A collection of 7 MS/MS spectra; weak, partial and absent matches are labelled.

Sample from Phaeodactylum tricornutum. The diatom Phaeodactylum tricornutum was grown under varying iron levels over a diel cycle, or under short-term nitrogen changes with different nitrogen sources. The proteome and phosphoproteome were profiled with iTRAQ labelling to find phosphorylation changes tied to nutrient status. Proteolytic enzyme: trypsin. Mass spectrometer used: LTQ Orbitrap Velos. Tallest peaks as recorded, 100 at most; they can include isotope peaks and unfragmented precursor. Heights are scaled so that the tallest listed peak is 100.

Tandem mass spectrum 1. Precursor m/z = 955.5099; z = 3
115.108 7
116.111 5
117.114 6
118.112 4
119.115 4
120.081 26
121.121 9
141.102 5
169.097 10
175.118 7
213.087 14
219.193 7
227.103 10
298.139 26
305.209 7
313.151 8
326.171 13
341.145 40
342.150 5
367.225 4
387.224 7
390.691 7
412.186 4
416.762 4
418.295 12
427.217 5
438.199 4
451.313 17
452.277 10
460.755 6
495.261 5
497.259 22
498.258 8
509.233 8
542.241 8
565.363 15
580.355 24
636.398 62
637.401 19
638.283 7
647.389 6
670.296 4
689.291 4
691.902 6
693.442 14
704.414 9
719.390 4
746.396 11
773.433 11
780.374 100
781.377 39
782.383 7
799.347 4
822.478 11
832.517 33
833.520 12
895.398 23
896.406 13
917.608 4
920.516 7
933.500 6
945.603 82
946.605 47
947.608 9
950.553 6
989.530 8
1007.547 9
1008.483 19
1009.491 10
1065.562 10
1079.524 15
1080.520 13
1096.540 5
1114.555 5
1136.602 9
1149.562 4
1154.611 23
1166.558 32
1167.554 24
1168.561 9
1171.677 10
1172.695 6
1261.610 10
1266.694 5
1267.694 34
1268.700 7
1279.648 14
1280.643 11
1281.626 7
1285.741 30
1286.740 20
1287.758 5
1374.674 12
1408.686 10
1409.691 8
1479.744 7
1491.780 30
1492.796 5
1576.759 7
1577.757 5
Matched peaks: y1 +R at 175.118, y4 +QGH at 497.259, y7 +PAD at 780.374, y7(2+) at 390.691, y8 +D at 895.398, y9 +L at 1008.483, y10 +A at 1079.524, y11 +S at 1166.558, y12 +I at 1279.648, y13 +E at 1408.686, y14 +A at 1479.744, y15 +P at 1576.759, b1 +[iTRAQ8plex]-F at 452.277, b2 +L at 565.363, b3 +A at 636.398, b5 +PV at 832.517, b6 +L at 945.603, b8 +PE at 1171.677, b9 +N at 1285.741, y12-H2O at 1261.610, a6 at 917.608, int(AP-CO) at 141.102, int(AP) at 169.097, int(DP) at 213.087, int(PE) at 227.103, int(PAE) at 298.139, int(LDP) at 326.171, int(PEN) at 341.145, int(PENP) at 438.199, int(PAEIS) at 498.258, int(PENPA) at 509.233, whole tag at 305.209, reporter at 115.108, reporter at 116.111, reporter at 117.114, reporter at 118.112, reporter at 119.115, reporter at 121.121, int(PEN) M+1 at 342.150, b3 M+1 at 637.401, y7 M+1 at 781.377, y7 M+2 at 782.383, b5 M+1 at 833.520, y8 M+1 at 896.406, b6 M+1 at 946.605, b6 M+2 at 947.608, y9 M+1 at 1009.491, y10 M+1 at 1080.520, y11 M+1 at 1167.554, y11 M+2 at 1168.561, y12 M+1 at 1280.643, b9 M+1 at 1286.740, y13 M+1 at 1409.691, y15 M+1 at 1577.757
Possible sequences:
#1 [iTRAQ8plex]-FLAPVLPENPAEISALDPADQGHR isolated at M+3, probability 0.99

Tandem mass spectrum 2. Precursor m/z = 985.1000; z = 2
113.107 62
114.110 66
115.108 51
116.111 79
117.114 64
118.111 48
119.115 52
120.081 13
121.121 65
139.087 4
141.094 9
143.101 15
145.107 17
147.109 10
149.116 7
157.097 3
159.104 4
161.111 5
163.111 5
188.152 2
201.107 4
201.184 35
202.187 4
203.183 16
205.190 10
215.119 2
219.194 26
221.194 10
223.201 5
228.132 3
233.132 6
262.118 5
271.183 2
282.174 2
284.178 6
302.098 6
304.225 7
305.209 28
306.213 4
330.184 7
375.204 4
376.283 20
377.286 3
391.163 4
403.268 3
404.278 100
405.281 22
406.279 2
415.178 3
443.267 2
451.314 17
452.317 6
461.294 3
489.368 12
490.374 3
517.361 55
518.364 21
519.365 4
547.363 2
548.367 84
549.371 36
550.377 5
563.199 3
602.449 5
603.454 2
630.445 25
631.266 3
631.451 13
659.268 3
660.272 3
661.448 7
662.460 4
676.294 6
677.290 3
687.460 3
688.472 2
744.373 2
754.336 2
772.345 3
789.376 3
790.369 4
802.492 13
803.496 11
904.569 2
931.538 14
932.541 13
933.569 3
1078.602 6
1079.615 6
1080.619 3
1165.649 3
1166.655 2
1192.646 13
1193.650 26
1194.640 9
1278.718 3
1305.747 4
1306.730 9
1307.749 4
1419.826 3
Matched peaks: y1 +K[iTRAQ8plex] at 451.314, y2 +P at 548.367, y3 +L at 661.448, b1 +[iTRAQ8plex]-V at 404.278, b2 +L at 517.361, b3 +I at 630.445, b4 +G at 687.460, b5 +D at 802.492, b6 +E at 931.538, b7 +F at 1078.602, b8 +N at 1192.646, a1 at 376.283, a2 at 489.368, a3 at 602.449, int(NL) at 228.132, int(FN) at 262.118, int(GDE) at 302.098, int(IGDE) at 415.178, whole tag at 305.209, reporter at 113.107, reporter at 114.110, reporter at 115.108, reporter at 116.111, reporter at 117.114, reporter at 118.111, reporter at 119.115, reporter at 121.121, whole tag M+1 at 306.213, a1 M+1 at 377.286, b1 M+1 at 405.281, y1 M+1 at 452.317, a2 M+1 at 490.374, b2 M+1 at 518.364, b2 M+2 at 519.365, y2 M+1 at 549.371, y2 M+2 at 550.377, a3 M+1 at 603.454, b3 M+1 at 631.451, b5 M+1 at 803.496, b6 M+1 at 932.541, b7 M+1 at 1079.615, b7 M+2 at 1080.619, b8 M+1 at 1193.650
Possible sequences:
#1 [iTRAQ8plex]-VLIGDEFNLLPK[iTRAQ8plex] isolated at M+3, probability 0.99

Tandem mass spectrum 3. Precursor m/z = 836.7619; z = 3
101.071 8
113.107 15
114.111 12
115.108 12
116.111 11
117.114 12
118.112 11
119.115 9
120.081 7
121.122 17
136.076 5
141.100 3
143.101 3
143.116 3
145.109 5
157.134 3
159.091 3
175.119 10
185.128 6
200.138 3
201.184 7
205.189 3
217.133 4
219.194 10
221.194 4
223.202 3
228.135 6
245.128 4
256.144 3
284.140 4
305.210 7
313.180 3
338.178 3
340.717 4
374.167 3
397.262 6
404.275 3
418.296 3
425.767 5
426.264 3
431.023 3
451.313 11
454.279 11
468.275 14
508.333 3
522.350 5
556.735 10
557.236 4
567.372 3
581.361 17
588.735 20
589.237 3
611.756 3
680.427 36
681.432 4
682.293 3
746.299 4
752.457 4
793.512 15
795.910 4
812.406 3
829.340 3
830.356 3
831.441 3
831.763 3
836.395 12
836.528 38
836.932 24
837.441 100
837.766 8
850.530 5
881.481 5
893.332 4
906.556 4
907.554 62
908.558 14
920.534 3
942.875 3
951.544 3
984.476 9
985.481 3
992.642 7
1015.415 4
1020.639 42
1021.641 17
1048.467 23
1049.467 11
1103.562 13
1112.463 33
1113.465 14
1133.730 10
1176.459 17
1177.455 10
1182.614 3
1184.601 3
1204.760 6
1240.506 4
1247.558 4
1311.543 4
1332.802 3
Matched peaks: y1 +R at 175.119, y2 +Y at 338.178, y5 +MNM[Dioxidation] at 746.299, y6 +M[Oxidation] at 893.332, y8 +PW at 1176.459, y8(2+) at 588.735, b1 +[iTRAQ8plex]-Y at 468.275, b2 +I at 581.361, b3 +V at 680.427, b4 +I at 793.512, b5 +G at 850.530, b6 +G at 907.554, b7 +I at 1020.639, b8 +I at 1133.730, b9 +A at 1204.760, y7-CH4SO at 1015.415, y8-CH4SO at 1112.463, y8-CH4SO(2+) at 556.735, a7 at 992.642, int(IA-CO) at 157.134, int(IA) at 185.128, int(IGG) at 228.135, int(PW-CO) at 256.144, int(PW) at 284.140, immonium Q at 101.071, immonium Y at 136.076, immonium W at 159.091, whole tag at 305.210, reporter at 113.107, reporter at 114.111, reporter at 115.108, reporter at 116.111, reporter at 117.114, reporter at 118.112, reporter at 119.115, reporter at 121.122, y8-CH4SO(2+) M+1 at 557.236, y8(2+) M+1 at 589.237, b3 M+1 at 681.432, b6 M+1 at 908.558, b7 M+1 at 1021.641, y8-CH4SO M+1 at 1113.465, y8 M+1 at 1177.455
Possible sequences:
#1 [iTRAQ8plex]-YIVIGGIIAQPWM[Oxidation]MNM[Dioxidation]YR, probability 0.50
#2 [iTRAQ8plex]-YIVIGGIIAQPWM[Oxidation]M[Dioxidation]NMYR, probability 0.35

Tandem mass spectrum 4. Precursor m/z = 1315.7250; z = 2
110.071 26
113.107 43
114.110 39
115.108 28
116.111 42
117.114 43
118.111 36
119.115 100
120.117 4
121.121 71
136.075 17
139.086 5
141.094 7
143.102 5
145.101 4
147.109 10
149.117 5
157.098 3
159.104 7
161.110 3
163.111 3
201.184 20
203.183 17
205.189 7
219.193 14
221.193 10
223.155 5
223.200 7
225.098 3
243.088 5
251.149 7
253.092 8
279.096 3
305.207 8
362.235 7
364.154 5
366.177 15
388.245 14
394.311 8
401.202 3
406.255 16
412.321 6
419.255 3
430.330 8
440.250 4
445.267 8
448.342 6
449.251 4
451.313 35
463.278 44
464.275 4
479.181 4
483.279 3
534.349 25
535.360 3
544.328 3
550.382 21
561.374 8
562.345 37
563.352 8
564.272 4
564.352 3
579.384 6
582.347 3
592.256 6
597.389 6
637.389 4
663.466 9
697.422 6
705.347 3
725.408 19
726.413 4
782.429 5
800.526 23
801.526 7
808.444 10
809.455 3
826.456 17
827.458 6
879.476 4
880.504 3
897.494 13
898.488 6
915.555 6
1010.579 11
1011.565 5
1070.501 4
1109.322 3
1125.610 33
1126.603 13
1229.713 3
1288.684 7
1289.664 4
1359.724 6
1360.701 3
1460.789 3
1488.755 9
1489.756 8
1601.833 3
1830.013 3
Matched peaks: y1 +K[iTRAQ8plex] at 451.313, y2 +V at 550.382, y3 +L at 663.466, y4 +H at 800.526, y5 +D at 915.555, b1 +[iTRAQ8plex]-T at 406.255, b2 +G at 463.278, b3 +V at 562.345, b4 +Y at 725.408, b5 +T at 826.456, b6 +A at 897.494, b7 +L at 1010.579, b8 +D at 1125.610, b9 +Y at 1288.684, b10 +A at 1359.724, b11 +E at 1488.755, b12 +I at 1601.833, b2-H2O at 445.267, b3-H2O at 544.328, b5-H2O at 808.444, b6-H2O at 879.476, a3 at 534.349, int(GV) at 157.098, int(HL-CO) at 223.155, int(DH-CO) at 225.098, int(HL) at 251.149, int(DH) at 253.092, int(DY) at 279.096, int(IDH) at 366.177, int(TALD) at 401.202, immonium H at 110.071, immonium Y at 136.075, reporter at 113.107, reporter at 114.110, reporter at 115.108, reporter at 116.111, reporter at 117.114, reporter at 118.111, reporter at 119.115, reporter at 120.117, reporter at 121.121, b3 M+1 at 563.352, b3 M+2 at 564.352, b4 M+1 at 726.413, y4 M+1 at 801.526, b5 M+1 at 827.458, b11 M+1 at 1489.756
Possible sequences:
#1 [iTRAQ8plex]-TGVYTALDYAEIIDHLVK[iTRAQ8plex] isolated at M+1, probability 0.99

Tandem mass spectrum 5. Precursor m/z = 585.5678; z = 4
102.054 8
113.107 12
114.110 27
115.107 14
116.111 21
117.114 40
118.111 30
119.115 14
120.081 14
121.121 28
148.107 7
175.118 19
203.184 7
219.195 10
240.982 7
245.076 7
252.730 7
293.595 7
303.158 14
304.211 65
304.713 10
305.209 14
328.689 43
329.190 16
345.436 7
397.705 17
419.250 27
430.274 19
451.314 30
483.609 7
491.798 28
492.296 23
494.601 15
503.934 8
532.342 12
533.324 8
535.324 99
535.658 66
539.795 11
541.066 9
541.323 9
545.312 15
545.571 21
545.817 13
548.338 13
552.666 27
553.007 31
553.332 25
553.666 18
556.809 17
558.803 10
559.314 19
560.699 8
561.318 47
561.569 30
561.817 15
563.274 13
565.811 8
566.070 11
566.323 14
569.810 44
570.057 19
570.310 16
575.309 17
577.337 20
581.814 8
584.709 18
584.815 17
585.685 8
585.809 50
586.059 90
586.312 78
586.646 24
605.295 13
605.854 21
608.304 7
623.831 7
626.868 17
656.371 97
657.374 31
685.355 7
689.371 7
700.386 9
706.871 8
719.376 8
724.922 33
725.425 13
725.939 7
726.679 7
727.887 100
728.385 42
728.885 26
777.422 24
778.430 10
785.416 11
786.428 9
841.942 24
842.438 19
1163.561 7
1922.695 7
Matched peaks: y1 +R at 175.118, y4 +AIA at 430.274, y5 +E at 559.314, y6 +P at 656.371, y6(2+) at 328.689, y7 +E at 785.416, b1 +[iTRAQ8plex]-N at 419.250, b3(2+) +MK[iTRAQ8plex] at 491.798, b4(2+) +L at 548.338, b5(2+) +D at 605.854, b7(2+) +ED at 727.887, b8(2+) +V at 777.422, b9(2+) +E at 841.942, b7-NH3(2+) at 719.376, immonium E at 102.054, whole tag at 305.209, reporter at 113.107, reporter at 114.110, reporter at 115.107, reporter at 116.111, reporter at 117.114, reporter at 118.111, reporter at 119.115, reporter at 121.121, y6(2+) M+1 at 329.190, b3(2+) M+1 at 492.296, y6 M+1 at 657.374, b7(2+) M+1 at 728.385, b7(2+) M+2 at 728.885, b9(2+) M+1 at 842.438
Possible sequences:
#1 [iTRAQ8plex]-NMK[iTRAQ8plex]LDEDVEPEAIAR isolated at M+1, probability 0.99

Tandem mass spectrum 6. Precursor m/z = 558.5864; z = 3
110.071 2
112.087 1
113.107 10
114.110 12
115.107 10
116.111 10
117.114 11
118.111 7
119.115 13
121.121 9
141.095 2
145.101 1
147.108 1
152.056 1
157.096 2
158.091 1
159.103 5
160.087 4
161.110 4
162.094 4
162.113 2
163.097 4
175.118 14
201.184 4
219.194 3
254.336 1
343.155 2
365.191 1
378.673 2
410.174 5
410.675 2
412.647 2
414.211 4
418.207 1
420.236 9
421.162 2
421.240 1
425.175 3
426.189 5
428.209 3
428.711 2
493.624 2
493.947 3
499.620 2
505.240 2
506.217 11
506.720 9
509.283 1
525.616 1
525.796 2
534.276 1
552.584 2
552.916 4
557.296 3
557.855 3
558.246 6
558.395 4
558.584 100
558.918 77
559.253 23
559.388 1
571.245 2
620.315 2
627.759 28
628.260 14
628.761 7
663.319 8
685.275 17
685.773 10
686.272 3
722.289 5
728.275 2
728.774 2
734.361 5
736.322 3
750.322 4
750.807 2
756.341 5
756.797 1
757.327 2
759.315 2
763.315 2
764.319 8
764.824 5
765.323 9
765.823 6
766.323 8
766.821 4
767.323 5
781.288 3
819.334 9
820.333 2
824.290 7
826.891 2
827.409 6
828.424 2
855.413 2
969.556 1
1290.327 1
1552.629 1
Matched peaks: no assignments
Possible sequences: not identified

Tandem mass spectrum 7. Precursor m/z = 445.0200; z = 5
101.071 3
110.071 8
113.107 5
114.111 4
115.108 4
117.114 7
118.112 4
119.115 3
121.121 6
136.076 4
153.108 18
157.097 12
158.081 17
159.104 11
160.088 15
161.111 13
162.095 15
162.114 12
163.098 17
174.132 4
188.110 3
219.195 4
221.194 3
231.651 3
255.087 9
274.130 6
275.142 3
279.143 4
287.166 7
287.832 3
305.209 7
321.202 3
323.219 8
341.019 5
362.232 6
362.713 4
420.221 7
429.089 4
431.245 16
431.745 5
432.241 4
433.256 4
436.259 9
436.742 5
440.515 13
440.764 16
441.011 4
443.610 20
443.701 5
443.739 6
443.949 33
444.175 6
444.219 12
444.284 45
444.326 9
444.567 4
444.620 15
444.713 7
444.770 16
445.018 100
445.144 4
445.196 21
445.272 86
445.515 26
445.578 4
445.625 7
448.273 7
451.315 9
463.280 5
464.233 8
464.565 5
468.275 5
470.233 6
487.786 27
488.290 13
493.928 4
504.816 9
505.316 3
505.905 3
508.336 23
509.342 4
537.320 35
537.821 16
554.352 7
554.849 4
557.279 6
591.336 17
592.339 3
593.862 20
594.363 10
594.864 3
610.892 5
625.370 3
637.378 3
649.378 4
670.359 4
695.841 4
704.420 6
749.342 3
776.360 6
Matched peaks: no assignments
Possible sequences: unidentified